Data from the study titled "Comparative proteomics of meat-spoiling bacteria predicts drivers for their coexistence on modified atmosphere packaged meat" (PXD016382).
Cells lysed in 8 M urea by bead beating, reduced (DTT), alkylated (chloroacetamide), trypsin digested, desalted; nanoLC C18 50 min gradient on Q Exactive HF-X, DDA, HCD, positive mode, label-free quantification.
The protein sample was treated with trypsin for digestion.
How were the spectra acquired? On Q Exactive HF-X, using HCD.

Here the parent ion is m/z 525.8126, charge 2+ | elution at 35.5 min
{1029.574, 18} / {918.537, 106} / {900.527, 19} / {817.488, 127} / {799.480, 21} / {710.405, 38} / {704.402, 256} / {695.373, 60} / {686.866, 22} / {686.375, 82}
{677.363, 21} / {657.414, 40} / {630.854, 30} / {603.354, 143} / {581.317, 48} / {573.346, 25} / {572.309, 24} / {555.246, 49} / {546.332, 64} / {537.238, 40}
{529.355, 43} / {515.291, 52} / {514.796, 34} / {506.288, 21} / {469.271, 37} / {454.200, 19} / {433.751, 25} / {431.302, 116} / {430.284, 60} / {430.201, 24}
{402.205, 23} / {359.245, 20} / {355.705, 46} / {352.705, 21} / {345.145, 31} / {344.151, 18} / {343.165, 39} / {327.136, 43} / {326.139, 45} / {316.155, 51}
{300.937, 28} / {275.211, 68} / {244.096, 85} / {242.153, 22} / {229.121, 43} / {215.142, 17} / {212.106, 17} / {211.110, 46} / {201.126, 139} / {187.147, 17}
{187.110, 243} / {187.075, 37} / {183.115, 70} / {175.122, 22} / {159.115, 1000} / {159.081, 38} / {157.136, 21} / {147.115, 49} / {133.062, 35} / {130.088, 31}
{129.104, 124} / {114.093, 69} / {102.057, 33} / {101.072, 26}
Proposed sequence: LAGVHDVAIR
Posterior probability: 90%
Matched intensity: 6%
Organism: Leuconostoc gelidum
Observed mass: 1049.611 Da
Order not fixed by the main ion series: D6-V7, A8-I9
Peak assignments:
157.136 a2
175.122 y1
242.153 b3
355.705 y6^2
359.245 y3
433.751 y8^2
469.271 y9^2
573.346 y5
710.405 y6